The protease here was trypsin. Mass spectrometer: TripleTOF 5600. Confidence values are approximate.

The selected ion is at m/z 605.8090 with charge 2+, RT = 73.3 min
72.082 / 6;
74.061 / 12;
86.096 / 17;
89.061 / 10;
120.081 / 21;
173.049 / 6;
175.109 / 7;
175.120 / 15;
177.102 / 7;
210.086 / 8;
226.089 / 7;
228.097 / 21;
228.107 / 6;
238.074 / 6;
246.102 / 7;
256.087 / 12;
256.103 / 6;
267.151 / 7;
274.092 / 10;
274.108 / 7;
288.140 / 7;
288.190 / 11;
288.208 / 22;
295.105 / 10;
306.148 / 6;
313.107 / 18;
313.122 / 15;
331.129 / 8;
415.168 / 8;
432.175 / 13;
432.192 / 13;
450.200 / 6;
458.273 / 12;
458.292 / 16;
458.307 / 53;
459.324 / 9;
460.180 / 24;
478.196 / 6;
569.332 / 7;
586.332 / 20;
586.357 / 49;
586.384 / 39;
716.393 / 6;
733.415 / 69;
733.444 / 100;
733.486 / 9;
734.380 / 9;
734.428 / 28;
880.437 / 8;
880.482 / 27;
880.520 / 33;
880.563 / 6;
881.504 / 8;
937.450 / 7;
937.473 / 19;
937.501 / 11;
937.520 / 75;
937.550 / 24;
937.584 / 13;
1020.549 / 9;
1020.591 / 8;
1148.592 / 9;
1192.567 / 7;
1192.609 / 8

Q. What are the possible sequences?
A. DGTGFFQGIIR 99%

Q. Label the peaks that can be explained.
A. 175.120 is y1, 288.208 is y2, 458.307 is y4, 586.357 is y5, 733.444 is y6, 880.520 is y7, 937.520 is y8, 173.049 is b2, 274.108 is b3, 331.129 is b4, 478.196 is b5, 569.332 is y5-NH3, 716.393 is y6-NH3, 1020.549 is y9-H2O, 256.087 is b3-H2O, 313.107 is b4-H2O, 460.180 is b5-H2O, 246.102 is a3, 450.200 is a5, 288.140 is int. TGF-H2O, 306.148 is int. TGF, 74.061 is T immonium, 86.096 is L/I immonium, 120.081 is F immonium

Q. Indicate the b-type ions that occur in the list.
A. b2, b3, b4 and b5.

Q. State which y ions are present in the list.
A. y1, y2, y4, y5, y6, y7 and y8.

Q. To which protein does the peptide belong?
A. Asparagine--tRNA ligase (asnS, A5VMP9, Limosilactobacillus reuteri), residues 39 to 49.